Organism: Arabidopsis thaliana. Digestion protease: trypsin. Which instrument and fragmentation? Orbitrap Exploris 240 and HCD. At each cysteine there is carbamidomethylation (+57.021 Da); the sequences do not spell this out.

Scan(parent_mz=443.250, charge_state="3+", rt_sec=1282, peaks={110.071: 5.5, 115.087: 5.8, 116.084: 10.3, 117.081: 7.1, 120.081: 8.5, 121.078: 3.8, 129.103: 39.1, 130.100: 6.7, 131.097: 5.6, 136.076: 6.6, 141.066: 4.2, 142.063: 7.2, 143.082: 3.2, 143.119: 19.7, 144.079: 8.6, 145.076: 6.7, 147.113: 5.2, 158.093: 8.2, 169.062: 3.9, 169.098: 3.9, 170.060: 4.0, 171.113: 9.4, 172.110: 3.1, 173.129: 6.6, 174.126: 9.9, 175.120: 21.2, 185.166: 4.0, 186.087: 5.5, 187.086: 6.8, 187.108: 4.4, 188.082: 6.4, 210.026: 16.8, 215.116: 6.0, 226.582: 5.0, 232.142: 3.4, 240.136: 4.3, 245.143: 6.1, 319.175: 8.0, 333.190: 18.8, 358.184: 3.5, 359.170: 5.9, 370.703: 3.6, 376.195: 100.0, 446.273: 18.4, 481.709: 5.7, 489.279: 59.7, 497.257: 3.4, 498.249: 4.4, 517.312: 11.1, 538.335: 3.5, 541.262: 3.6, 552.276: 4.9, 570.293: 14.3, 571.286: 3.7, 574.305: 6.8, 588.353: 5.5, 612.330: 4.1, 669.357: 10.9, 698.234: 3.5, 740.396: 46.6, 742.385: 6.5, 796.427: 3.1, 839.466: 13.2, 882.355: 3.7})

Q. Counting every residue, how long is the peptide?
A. 14 residues long.

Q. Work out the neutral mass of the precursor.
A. 1326.728 Da, the result of (m/z minus 1.00728) times 3.

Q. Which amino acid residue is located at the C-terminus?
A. R, arginine.

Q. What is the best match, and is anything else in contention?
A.
* AVKPAASDVLGSGR | 99%

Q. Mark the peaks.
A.
115.09 internal-AA-CO
143.08 internal-AA
143.12 a2
158.09 y1-NH3
169.10 internal-PA
171.11 b2
175.12 y1
215.12 y2-NH3
232.14 y2
240.14 internal-PAA
245.14 y5²⁺
319.18 y3
358.18 y4-H2O
359.17 y4-NH3
370.70 b8²⁺
376.20 y4
489.28 y5
538.34 b6
541.26 internal-PAASDV
588.35 y6
740.40 b8
839.47 b9

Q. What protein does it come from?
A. Chlorophyll a-b binding protein, chloroplastic (LHB1B2, Q39141), residues 17 to 30.

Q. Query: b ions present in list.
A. b2, b6, b8 and b9.

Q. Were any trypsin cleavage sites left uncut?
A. No, none.

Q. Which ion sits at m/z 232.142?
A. The ion y2 accounts for m/z 232.142: the last 2 residues (GR), charge 1+.